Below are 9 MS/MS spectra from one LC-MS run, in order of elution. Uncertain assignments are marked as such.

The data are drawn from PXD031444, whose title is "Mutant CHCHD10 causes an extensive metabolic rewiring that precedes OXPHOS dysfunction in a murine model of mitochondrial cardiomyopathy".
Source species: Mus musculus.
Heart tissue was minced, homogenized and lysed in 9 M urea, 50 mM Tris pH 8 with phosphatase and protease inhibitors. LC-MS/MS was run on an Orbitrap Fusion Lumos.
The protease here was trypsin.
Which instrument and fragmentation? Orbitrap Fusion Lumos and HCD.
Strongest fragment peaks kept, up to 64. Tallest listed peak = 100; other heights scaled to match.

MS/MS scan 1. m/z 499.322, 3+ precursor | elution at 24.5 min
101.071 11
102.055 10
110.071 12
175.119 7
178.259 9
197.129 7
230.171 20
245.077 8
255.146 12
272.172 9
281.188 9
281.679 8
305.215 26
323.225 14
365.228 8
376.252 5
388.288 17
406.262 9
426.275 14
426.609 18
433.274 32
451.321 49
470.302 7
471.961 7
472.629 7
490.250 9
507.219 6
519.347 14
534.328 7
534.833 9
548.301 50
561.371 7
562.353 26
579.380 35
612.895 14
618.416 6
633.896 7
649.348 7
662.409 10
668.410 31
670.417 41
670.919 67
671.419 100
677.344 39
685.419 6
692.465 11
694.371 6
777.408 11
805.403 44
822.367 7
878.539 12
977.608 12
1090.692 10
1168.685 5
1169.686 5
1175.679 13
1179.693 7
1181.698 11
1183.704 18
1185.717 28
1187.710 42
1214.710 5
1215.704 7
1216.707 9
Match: (+304.21)-TIVSSK(+304.21)PR
Certainty: 70%
Runners-up: anything else (30%)
Neutral mass: 1494.944 Da
Ion assignments: 175.119 [y1], 272.172 [y2], 878.539 [y5], 977.608 [y6], 1090.692 [y7], 406.262 [b1], 519.347 [b2], 618.416 [b3], 612.895 [b6²⁺], 255.146 [y2-NH3], 305.215 [tag ion]

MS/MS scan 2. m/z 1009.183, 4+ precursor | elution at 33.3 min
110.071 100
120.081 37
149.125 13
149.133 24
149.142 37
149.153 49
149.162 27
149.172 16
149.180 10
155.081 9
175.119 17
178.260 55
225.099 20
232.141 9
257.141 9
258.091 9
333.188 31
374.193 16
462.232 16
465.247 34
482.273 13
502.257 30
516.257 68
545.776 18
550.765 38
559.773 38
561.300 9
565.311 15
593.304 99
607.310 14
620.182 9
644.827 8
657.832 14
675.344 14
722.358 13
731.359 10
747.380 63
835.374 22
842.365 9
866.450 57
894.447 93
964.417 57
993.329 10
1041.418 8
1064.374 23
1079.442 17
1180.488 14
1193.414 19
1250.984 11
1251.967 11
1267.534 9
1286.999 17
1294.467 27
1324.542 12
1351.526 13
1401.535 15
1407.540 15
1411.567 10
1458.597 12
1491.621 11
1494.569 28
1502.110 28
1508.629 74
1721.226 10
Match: (+304.21)-C(+57.02)QPGFHSLTEAGC(+57.02)RPC(+57.02)SC(+57.02)DPSGSTDEC(+57.02)NVETGR at M+1
Certainty: 85%
Runners-up: anything else (15%)
Calculated monoisotopic mass: 4031.6886 Da; Neutral mass: 4032.703 Da (M+1 peak)
Ion assignments: 175.119 [y1], 232.141 [y2], 333.188 [y3], 462.232 [y4], 561.300 [y5], 675.344 [y6], 835.374 [y7], 964.417 [y8], 1079.442 [y9], 1180.488 [y10], 1267.534 [y11], 1324.542 [y12], 1411.567 [y13], 1508.629 [y14], 1250.984 [y22²⁺], 1401.535 [y25²⁺], 465.247 [b1], 593.304 [b2], 747.380 [b4], 894.447 [b5], 516.257 [b6²⁺], 559.773 [b7²⁺], 731.359 [b10²⁺], 842.365 [b19³⁺], 550.765 [b7-H2O²⁺], 607.310 [b8-H2O²⁺], 657.832 [b9-H2O²⁺], 722.358 [b10-H2O²⁺], 565.311 [a2], 866.450 [a5], 155.081 [int PG], 225.099 [int HS], 258.091 [int PC(+57.02)], 620.182 [int PC(+57.02)SC(+57.02)D], 110.071 [imm. H], 120.081 [imm. F]

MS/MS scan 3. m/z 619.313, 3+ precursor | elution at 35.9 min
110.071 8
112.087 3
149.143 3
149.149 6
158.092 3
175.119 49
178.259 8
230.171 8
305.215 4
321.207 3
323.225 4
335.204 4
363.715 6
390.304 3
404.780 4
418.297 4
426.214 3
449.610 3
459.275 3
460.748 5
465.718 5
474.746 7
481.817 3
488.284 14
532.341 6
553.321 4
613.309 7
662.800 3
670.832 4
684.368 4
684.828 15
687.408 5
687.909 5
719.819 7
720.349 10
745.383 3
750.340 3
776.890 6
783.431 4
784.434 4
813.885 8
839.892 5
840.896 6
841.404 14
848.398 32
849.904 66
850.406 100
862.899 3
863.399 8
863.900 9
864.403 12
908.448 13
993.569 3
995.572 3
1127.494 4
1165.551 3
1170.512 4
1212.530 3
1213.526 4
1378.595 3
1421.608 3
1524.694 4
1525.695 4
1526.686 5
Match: unknown
Neutral mass: 1854.917 Da

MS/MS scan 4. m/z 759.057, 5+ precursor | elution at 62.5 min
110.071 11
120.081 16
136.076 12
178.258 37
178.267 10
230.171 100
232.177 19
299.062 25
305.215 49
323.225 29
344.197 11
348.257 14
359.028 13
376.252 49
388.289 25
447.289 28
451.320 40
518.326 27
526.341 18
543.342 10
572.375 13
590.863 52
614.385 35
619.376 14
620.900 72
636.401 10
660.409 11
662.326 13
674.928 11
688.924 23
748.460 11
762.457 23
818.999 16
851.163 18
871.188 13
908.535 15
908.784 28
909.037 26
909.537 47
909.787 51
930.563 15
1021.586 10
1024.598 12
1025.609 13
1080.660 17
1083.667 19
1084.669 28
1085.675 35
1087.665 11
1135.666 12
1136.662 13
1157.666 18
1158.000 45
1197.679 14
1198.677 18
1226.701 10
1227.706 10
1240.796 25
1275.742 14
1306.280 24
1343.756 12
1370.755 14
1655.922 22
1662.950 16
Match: (+304.21)-AAATK(+304.21)EPVFIPRPGITYEPPK(+304.21)YK(+304.21) at M+1
Certainty: 90%
Calculated monoisotopic mass: 3789.2339 Da; Neutral mass: 3790.249 Da (M+1 peak)
Ion assignments: 451.320 [y1], 614.385 [y2], 572.375 [y4²⁺], 1240.796 [y5], 620.900 [y5²⁺], 376.252 [b1], 447.289 [b2], 518.326 [b3], 619.376 [b4], 526.341 [b5²⁺], 590.863 [b6²⁺], 688.924 [b8²⁺], 762.457 [b9²⁺], 818.999 [b10²⁺], 1275.742 [b18²⁺], 348.257 [a1], 344.197 [int PVF], 120.081 [imm. F], 136.076 [imm. Y], 305.215 [tag ion]

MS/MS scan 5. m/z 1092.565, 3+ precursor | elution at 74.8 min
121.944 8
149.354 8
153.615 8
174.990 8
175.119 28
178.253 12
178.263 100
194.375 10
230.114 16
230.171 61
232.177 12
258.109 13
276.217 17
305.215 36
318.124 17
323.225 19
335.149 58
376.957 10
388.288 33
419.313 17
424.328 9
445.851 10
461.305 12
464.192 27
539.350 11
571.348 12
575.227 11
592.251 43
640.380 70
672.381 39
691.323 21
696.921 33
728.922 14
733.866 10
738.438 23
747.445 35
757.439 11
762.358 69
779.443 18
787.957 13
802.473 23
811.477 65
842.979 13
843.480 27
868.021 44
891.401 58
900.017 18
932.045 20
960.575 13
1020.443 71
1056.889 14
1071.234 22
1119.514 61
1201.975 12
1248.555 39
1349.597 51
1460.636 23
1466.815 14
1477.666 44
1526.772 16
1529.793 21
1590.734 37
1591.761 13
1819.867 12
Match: K(+304.21)K(+304.21)M(+15.99)ESDLTQLQTEVEEAVQEC(+57.02)R
Certainty: 70%
Runners-up: (+304.21)-KK(+304.21)M(+15.99)ESDLTQLQTEVEEAVQEC(+57.02)R (25%)
Neutral mass: 3274.673 Da
Ion assignments (best match): 175.119 [y1], 335.149 [y2], 464.192 [y3], 592.251 [y4], 691.323 [y5], 762.358 [y6], 891.401 [y7], 1020.443 [y8], 1119.514 [y9], 1248.555 [y10], 1349.597 [y11], 1477.666 [y12], 1590.734 [y13], 1819.867 [y15], 571.348 [b4²⁺], 672.381 [b6²⁺], 728.922 [b7²⁺], 779.443 [b8²⁺], 843.480 [b9²⁺], 900.017 [b10²⁺], 318.124 [y2-NH3], 575.227 [y4-NH3], 1460.636 [y12-NH3], 1071.234 [prec-CH4SO³⁺], 230.114 [int TQ], 258.109 [int QE], 305.215 [tag ion]

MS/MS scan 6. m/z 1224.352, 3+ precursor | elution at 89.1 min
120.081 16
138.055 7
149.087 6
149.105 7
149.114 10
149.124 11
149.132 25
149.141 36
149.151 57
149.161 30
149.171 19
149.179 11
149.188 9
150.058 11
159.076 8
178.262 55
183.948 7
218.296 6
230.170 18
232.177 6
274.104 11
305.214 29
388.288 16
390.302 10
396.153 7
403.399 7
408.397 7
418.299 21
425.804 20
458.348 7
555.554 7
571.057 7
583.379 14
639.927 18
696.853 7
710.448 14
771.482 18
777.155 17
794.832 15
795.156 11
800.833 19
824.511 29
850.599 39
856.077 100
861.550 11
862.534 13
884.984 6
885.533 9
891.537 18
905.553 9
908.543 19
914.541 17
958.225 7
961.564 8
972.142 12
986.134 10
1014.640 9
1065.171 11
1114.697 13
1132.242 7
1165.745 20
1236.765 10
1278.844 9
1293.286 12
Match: (+304.21)-LK(+304.21)PAFIK(+304.21)PYGTVTAANSSFLTDGASAM
Certainty: 90%
Calculated monoisotopic mass: 3670.0262 Da; Neutral mass: 3670.034 Da; Specificity: one end was not made by the enzyme
Ion assignments: 150.058 [y1], 418.299 [b1], 850.599 [b2], 425.804 [b2²⁺], 583.379 [b5²⁺], 1278.844 [b6], 639.927 [b6²⁺], 856.077 [b7²⁺], 986.134 [b9²⁺], 1014.640 [b10²⁺], 1065.171 [b11²⁺], 1114.697 [b12²⁺], 1293.286 [b16²⁺], 390.302 [a1], 274.104 [int TDG], 861.550 [int PAFIK(+304.21)], 120.081 [imm. F], 305.214 [tag ion]

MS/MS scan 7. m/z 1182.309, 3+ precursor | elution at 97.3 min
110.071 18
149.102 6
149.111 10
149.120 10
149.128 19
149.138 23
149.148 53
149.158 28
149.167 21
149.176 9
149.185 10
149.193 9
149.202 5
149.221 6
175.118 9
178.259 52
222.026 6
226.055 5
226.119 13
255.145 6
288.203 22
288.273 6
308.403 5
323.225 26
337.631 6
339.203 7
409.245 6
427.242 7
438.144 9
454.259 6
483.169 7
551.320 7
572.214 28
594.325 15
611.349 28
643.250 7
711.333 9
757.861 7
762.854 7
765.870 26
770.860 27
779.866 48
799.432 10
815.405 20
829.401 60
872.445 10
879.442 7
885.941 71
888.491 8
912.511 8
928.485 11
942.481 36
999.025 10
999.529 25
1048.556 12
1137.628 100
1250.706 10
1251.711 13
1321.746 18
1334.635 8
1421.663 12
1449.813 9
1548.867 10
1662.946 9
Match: (+304.21)-C(+57.02)AATN(-17.03)AAGTTQSHVLLLVQALPQISTPPEIR
Certainty: 45%
Runners-up: (+304.21)-C(+57.02)AATNAAGTTQ(-17.03)SHVLLLVQALPQISTPPEIR (20%); anything else (35%)
Neutral mass: 3543.905 Da
Ion assignments (best match): 175.118 [y1], 288.203 [y2], 611.349 [y5], 799.432 [y7], 912.511 [y8], 1137.628 [y10], 1250.706 [y11], 1321.746 [y12], 1449.813 [y13], 1548.867 [y14], 1334.635 [b11], 1421.663 [b12], 779.866 [b13²⁺], 829.401 [b14²⁺], 885.941 [b15²⁺], 942.481 [b16²⁺], 999.025 [b17²⁺], 1048.556 [b18²⁺], 594.325 [y5-NH3], 770.860 [b13-H2O²⁺], 226.119 [int PQ], 339.203 [int LPQ], 110.071 [imm. H], 1251.711 [y11 iso1]

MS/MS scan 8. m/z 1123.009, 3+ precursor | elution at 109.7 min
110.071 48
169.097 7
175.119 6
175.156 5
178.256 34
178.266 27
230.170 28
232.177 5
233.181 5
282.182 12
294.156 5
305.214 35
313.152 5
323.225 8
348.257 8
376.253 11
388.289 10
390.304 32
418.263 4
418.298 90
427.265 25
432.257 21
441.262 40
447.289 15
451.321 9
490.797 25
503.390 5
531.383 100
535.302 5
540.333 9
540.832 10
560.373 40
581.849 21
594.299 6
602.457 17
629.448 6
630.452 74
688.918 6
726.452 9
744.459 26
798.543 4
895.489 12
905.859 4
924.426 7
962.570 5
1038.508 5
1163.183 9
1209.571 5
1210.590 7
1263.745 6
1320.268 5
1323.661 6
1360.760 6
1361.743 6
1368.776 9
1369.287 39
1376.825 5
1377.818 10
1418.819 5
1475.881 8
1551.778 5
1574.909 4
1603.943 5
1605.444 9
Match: (+304.21)-ILVPALMVTAEK(+304.21)DIVLRPEMSK(+304.21) at M+1
Certainty: 90%
Calculated monoisotopic mass: 3365.0012 Da; Neutral mass: 3366.005 Da (M+1 peak)
Ion assignments: 451.321 [y1], 895.489 [y5], 1263.745 [y8], 1376.825 [y9], 688.918 [y9²⁺], 1320.268 [y18²⁺], 1368.776 [y19²⁺], 418.298 [b1], 531.383 [b2], 630.452 [b3], 798.543 [b5], 390.304 [a1], 503.390 [a2], 602.457 [a3], 282.182 [int PAL], 305.214 [tag ion], 1369.287 [y19²⁺ iso1], 1377.818 [y9 iso1]

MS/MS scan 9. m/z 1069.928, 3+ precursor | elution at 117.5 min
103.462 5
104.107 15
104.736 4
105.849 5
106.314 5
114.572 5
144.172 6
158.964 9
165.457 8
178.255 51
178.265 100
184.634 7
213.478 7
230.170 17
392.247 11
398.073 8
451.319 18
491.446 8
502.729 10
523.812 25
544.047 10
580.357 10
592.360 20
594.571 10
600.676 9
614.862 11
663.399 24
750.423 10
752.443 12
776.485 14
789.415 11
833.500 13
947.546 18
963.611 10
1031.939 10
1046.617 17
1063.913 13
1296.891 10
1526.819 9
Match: (+304.21)-SLSALGNVISALAEGSTYVPYRDSK(+304.21) at M+1
Certainty: 90%
Calculated monoisotopic mass: 3205.7480 Da; Neutral mass: 3206.762 Da (M+1 peak)
Ion assignments: 451.319 [y1], 392.247 [b1], 592.360 [b3], 663.399 [b4], 776.485 [b5], 833.500 [b6], 947.546 [b7], 1046.617 [b8], 1063.913 [prec-NH3³⁺]